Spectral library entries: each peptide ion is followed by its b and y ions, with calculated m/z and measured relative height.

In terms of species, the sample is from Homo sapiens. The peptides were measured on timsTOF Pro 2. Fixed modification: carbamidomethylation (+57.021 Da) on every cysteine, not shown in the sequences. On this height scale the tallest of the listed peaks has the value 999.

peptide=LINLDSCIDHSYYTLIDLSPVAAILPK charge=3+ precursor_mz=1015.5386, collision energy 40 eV
- 179.128 | 48 y3^2;
- 227.175 | 489 b2;
- 341.218 | 451 b3;
- 357.250 | 370 y3;
- 470.334 | 451 y4;
- 541.371 | 419 y5;
- 569.329 | 242 b5;
- 612.408 | 204 y6;
- 675.424 | 478 y13^2;
- 716.332 | 344 b12^2;
- 807.479 | 48 y15^2;
- 808.529 | 999 y8;
- 848.388 | 419 b14^2;
- 895.561 | 440 y9;
- 904.930 | 392 b15^2;
- 961.472 | 564 b16^2;
- 1008.645 | 215 y10;
- 1018.985 | 585 b17^2;
- 1075.527 | 306 b18^2;
- 1119.043 | 639 b19^2;
- 1123.672 | 510 y11;
- 1217.104 | 48 b21^2;
- 1236.756 | 365 y12;
- 1252.623 | 220 b22^2;
- 1288.141 | 204 b23^2;
- 1344.683 | 575 b24^2;
- 1401.225 | 440 b25^2;
- 1409.720 | 483 y25^2;
- 1431.657 | 440 b12;
- 1594.721 | 220 b13

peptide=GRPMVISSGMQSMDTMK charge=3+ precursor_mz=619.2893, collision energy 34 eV
- 379.201 | 293 y3;
- 442.223 | 429 b4;
- 443.234 | 175 b9^2;
- 494.228 | 267 y4;
- 541.292 | 999 b5;
- 625.268 | 296 y5;
- 654.376 | 235 b6;
- 712.300 | 732 y6;
- 741.408 | 165 b7;
- 828.440 | 165 b8;
- 840.359 | 301 y7;
- 885.461 | 478 b9;
- 971.399 | 235 y8;
- 1016.502 | 371 b10;
- 1028.421 | 141 y9;
- 1115.453 | 136 y10;
- 1202.485 | 78 y11;
- 1231.592 | 138 b12;
- 1315.569 | 155 y12

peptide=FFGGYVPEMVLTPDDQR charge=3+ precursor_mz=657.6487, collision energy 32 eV
- 303.178 | 370 y2;
- 352.166 | 429 b3;
- 409.187 | 258 b4;
- 572.250 | 482 b5;
- 630.284 | 999 y5;
- 671.319 | 575 b6;
- 731.332 | 370 y6;
- 768.372 | 93 b7;
- 844.416 | 507 y7;
- 897.414 | 400 b8;
- 1028.455 | 317 b9;
- 1127.523 | 302 b10;
- 1300.620 | 429 y11

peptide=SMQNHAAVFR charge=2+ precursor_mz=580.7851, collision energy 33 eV
- 322.187 | 232 y2;
- 347.138 | 168 b3;
- 421.256 | 208 y3;
- 461.181 | 151 b4;
- 492.293 | 376 y4;
- 563.330 | 999 y5;
- 669.277 | 168 b6;
- 700.389 | 458 y6;
- 740.314 | 156 b7;
- 814.432 | 168 y7;
- 839.383 | 153 b8;
- 942.490 | 270 y8;
- 986.451 | 158 b9;
- 1073.531 | 22 y9

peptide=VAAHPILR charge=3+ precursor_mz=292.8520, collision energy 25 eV
- 288.203 | 176 y2;
- 318.203 | 278 y5^2;
- 401.287 | 105 y3;
- 498.340 | 999 y4;
- 635.399 | 173 y5;
- 706.436 | 157 y6

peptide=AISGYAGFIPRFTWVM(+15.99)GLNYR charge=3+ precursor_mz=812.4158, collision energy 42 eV
- 452.225 | 607 y3;
- 527.761 | 621 y8^2;
- 565.309 | 400 y4;
- 578.284 | 999 y9^2;
- 691.367 | 422 b13^2;
- 907.458 | 311 b16^2;
- 908.472 | 562 y14^2;
- 1054.514 | 562 y8;
- 1082.543 | 67 y18^2;
- 1155.562 | 503 y9

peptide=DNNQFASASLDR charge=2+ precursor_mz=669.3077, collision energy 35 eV
- 230.077 | 866 b2;
- 344.120 | 841 b3;
- 472.179 | 916 b4;
- 490.262 | 624 y4;
- 561.299 | 691 y5;
- 619.247 | 316 b5;
- 648.331 | 583 y6;
- 719.368 | 999 y7;
- 777.316 | 524 b7;
- 866.437 | 807 y8;
- 994.495 | 441 y9;
- 1108.538 | 225 y10

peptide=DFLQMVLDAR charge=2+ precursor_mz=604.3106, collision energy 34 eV
- 246.156 | 358 y2;
- 263.103 | 221 b2;
- 361.183 | 494 y3;
- 376.187 | 292 b3;
- 474.267 | 213 y4;
- 504.245 | 196 b4;
- 573.336 | 809 y5;
- 635.286 | 193 b5;
- 704.376 | 999 y6;
- 734.354 | 196 b6;
- 832.435 | 942 y7;
- 847.438 | 230 b7;
- 945.519 | 292 y8

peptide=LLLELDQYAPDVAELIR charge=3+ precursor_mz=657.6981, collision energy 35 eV
- 340.259 | 198 b3;
- 456.761 | 498 y8^2;
- 469.302 | 232 b4;
- 492.280 | 457 y9^2;
- 530.330 | 176 y4;
- 601.367 | 999 y5;
- 700.435 | 367 y6;
- 815.462 | 225 y7;
- 825.472 | 217 b7;
- 912.515 | 419 y8;
- 983.552 | 123 y9;
- 988.535 | 180 b8;
- 1059.572 | 225 b9;
- 1271.652 | 161 b11;
- 1502.785 | 146 y13

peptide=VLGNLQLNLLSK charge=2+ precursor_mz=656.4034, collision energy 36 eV
- 270.181 | 355 b3;
- 347.229 | 387 y3;
- 384.224 | 182 b4;
- 460.313 | 265 y4;
- 497.308 | 462 b5;
- 574.356 | 632 y5;
- 625.367 | 470 b6;
- 687.440 | 952 y6;
- 815.499 | 494 y7;
- 852.494 | 182 b8;
- 928.583 | 446 y8;
- 965.578 | 217 b9;
- 1042.625 | 474 y9;
- 1099.647 | 999 y10;
- 1212.731 | 304 y11

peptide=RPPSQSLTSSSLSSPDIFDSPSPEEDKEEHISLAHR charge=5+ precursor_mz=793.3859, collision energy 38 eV
- 312.178 | 642 y2;
- 327.172 | 919 b6^2;
- 383.714 | 999 b7^2;
- 434.238 | 729 b8^2;
- 477.754 | 896 b9^2;
- 496.299 | 698 y4;
- 521.270 | 587 b10^2;
- 564.786 | 587 b11^2;
- 566.305 | 507 b5;
- 583.331 | 500 y5;
- 621.328 | 817 b12^2;
- 653.337 | 571 b6;
- 664.844 | 706 b13^2;
- 732.365 | 880 y12^2;
- 766.421 | 365 b7;
- 796.887 | 412 y13^2;
- 833.474 | 547 y7;
- 845.413 | 856 y14^2;
- 867.468 | 674 b8;
- 870.942 | 801 b17^2;
- 888.929 | 801 y15^2;
- 937.456 | 975 y16^2;
- 954.500 | 602 b9;
- 962.517 | 373 y8;
- 980.972 | 809 y17^2;
- 1038.485 | 738 y18^2;
- 1041.532 | 634 b10;
- 1045.505 | 626 b20^2;
- 1112.019 | 579 y19^2;
- 1128.564 | 333 b11;
- 1168.561 | 412 y20^2;
- 1226.075 | 793 y21^2;
- 1274.601 | 626 y22^2;
- 1334.681 | 476 y11;
- 1415.713 | 555 b14

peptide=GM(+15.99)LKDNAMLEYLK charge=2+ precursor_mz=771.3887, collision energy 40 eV
- 260.197 | 999 y2;
- 423.260 | 643 y3;
- 552.303 | 719 y4;
- 665.387 | 491 y5;
- 675.313 | 364 b6;
- 867.464 | 296 y7;
- 877.391 | 576 b8;
- 981.507 | 415 y8;
- 1096.534 | 584 y9;
- 1119.517 | 567 b10;
- 1224.629 | 567 y10

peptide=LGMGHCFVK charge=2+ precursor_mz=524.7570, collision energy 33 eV
- 496.234 | 470 b5;
- 553.280 | 999 y4;
- 656.264 | 549 b6;
- 690.339 | 549 y5;
- 747.361 | 380 y6;
- 803.333 | 579 b7;
- 878.401 | 719 y7;
- 902.401 | 859 b8;
- 935.423 | 579 y8